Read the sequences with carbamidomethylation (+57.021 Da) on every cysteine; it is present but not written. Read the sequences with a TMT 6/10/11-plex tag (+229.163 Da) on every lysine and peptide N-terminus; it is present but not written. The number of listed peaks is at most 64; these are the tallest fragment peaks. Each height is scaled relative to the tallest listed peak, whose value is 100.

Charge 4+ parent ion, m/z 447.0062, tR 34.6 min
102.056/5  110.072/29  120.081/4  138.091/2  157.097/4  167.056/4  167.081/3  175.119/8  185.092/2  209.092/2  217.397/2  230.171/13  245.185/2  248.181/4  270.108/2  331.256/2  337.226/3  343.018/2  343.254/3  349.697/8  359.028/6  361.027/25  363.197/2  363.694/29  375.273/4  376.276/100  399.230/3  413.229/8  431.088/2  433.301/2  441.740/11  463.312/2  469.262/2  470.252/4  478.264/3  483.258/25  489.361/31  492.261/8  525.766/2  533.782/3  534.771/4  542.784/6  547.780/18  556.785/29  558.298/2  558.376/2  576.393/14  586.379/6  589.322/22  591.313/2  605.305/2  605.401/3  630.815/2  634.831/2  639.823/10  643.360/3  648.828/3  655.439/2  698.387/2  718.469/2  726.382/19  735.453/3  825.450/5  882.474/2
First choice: LMDHVGTEPSIK (prob. 0.99)
Modified residues: only the fixed ones
Calculated monoisotopic mass: 1783.9908 Da
Mass error: +2.7 ppm
Cleavages seen: 10 of 11
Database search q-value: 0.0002
Measured neutral mass: 1783.996 Da
Assignments:
  376.276 y1
  489.361 y2
  245.185 y2²⁺
  576.393 y3
  337.226 y4²⁺
  343.254 b1
  589.322 b3
  726.382 b4
  363.694 b4²⁺
  825.450 b5
  413.229 b5²⁺
  882.474 b6
  441.740 b6²⁺
  492.261 b7²⁺
  556.785 b8²⁺
  648.828 b10²⁺
  655.439 y4-H2O
  483.258 b7-H2O²⁺
  547.780 b8-H2O²⁺
  639.823 b10-H2O²⁺
  698.387 a4
  157.097 internal-VG
  167.081 internal-PS-H2O
  185.092 internal-PS
  102.056 imm. E
  110.072 imm. H
  230.171 whole tag

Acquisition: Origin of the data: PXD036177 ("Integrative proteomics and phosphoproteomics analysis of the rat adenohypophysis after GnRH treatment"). Species of origin: Rattus norvegicus. Experimental condition: material: adenohypophysis; multiplexed conditions: negative control and GnRH (gonadorelin) treated. Proteolytic enzyme: trypsin. The spectra come from Q Exactive HF, and fragmentation was by HCD.